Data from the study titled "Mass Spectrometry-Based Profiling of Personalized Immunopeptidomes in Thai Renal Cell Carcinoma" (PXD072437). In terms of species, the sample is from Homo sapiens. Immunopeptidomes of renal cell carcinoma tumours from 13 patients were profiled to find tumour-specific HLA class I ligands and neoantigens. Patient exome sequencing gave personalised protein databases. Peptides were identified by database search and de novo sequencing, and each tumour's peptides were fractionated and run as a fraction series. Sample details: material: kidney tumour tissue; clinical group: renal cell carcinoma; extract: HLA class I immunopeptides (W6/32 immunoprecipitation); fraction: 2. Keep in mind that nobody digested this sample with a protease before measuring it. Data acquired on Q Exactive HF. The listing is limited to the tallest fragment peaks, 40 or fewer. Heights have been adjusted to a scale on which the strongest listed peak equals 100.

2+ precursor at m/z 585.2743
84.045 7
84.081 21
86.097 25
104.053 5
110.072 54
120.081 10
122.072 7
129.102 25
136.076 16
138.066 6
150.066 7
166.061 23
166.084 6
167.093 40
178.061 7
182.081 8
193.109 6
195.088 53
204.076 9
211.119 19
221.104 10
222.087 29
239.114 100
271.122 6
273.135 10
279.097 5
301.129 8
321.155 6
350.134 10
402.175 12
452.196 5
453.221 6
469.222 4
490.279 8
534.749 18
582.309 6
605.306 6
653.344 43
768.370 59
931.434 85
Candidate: THYDAIMRY
Certainty: confident, 99%
Lower-ranked matches: -
Modifications: none | Monoisotopic mass: 1168.5335 Da | Error: +0.4 ppm | Matched intensity: 64% | Source protein: ER degradation-enhancing alpha-mannosidase-like protein 3 (EDEM3, Q9BZQ6) | Residues: 317-325 | Species: Homo sapiens | Neutral mass: 1168.534 Da | Order not shown by the fragments: M7-R8
Matched peaks: 86.097 (imm L/I); 104.053 (imm M); 110.072 (imm H); 136.076 (imm Y); 182.081 (y1); 211.119 (a2); 221.104 (b2-H2O); 239.114 (b2); 273.135 (internal HY-CO); 279.097 (internal YD); 301.129 (internal HY); 321.155 (y2-NH3); 350.134 (internal YDA); 402.175 (b3); 452.196 (y3-NH3); 469.222 (y3); 534.749 (y8^2); 582.309 (y4); 653.344 (y5); 768.370 (y6); 931.434 (y7)